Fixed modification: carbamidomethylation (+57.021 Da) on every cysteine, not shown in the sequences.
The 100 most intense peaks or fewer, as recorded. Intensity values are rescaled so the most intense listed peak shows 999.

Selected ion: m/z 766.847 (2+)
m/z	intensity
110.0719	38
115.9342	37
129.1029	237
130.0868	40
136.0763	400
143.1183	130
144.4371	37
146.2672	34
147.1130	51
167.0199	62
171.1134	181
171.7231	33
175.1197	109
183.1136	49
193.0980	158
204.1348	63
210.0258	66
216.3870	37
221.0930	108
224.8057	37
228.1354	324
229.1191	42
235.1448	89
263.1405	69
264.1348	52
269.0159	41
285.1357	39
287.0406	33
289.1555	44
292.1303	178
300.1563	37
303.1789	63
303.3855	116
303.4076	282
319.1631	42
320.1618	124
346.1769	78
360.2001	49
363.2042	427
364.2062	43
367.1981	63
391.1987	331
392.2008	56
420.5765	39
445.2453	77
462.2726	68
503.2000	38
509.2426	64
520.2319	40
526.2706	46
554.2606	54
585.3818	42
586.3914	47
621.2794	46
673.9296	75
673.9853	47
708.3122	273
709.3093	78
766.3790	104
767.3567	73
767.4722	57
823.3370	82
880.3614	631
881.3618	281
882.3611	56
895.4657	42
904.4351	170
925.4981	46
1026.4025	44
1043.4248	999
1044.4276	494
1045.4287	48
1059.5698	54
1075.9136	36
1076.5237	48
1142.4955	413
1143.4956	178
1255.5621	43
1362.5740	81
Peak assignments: 1043.4248 y9; 880.3614 y8; 1044.4276 y9 iso1; 363.2042 a4; 1142.4955 y10; 136.0763 imm(Y); 391.1987 b4; 228.1354 b3; 881.3618 y8 iso1; 708.3122 y6; 171.1134 b2; 1143.4956 y10 iso1; 292.1303 internal AGY; 193.0980 internal GY-CO; 143.1183 a2; 320.1618 internal GYV; 175.1197 y1; 221.0930 internal GY; 235.1448 internal YV-CO; 823.3370 y7; 1362.5740 y12; 709.3093 y6 iso1; 263.1405 internal YV; 303.1789 y2; 392.2008 b4 iso1; 882.3611 y8 iso2; 360.2001 y3; 1045.4287 y9 iso2; 621.2794 y5; 1026.4025 y9-NH3; 364.2062 a4 iso1; 520.2319 y4; 503.2000 y4-NH3
Sequence: VAGYVYGDSTCGQR
Estimated confidence: secure, 99%
Mods: only the fixed ones; Formula: C64H97N19O23S; Monoisotopic mass: 1531.6725 Da; Bonds covered: 12 of 13; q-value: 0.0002; Observed mass: 1531.679 Da; Specificity: one end was not made by the enzyme; Order taken from the database: V1-A2

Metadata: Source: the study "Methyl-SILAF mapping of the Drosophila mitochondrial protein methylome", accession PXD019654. Origin (species): Drosophila melanogaster. Peptides were produced with trypsin as the protease. Which fragmentation method? HCD.